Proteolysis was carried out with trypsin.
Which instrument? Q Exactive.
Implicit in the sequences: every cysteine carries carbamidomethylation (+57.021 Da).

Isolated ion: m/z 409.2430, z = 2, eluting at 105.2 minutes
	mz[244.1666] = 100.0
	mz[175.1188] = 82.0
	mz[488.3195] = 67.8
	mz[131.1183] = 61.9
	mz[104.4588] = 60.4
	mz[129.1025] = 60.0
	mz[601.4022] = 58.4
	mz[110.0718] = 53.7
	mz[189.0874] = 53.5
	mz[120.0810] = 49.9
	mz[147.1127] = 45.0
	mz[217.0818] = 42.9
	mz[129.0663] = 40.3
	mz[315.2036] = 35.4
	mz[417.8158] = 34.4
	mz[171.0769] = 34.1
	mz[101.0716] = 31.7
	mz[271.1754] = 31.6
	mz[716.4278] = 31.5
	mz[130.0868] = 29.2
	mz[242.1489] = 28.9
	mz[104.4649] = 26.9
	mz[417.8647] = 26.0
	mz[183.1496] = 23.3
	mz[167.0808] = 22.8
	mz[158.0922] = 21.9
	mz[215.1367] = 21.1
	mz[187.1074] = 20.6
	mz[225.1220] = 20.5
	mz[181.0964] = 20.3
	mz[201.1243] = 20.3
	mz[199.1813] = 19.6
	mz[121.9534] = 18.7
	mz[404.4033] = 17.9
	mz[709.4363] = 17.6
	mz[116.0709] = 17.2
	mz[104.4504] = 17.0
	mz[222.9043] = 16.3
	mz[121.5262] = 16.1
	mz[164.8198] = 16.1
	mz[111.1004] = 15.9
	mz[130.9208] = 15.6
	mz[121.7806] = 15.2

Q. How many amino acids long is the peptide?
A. A total of 7 residues.

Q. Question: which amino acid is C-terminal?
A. R = arginine.

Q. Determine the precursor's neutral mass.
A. The expression (m/z − 1.00728) × 2 evaluates to 816.471 Da.

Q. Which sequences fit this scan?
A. {"TDISLIR": 0.95}

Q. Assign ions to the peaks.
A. y1-NH3 = 158.0922 | y1 = 175.1188 | a2 = 189.0874 | b2 = 217.0818 | y2-NH3 = 271.1754 | y4 = 488.3195 | y5 = 601.4022 | y6 = 716.4278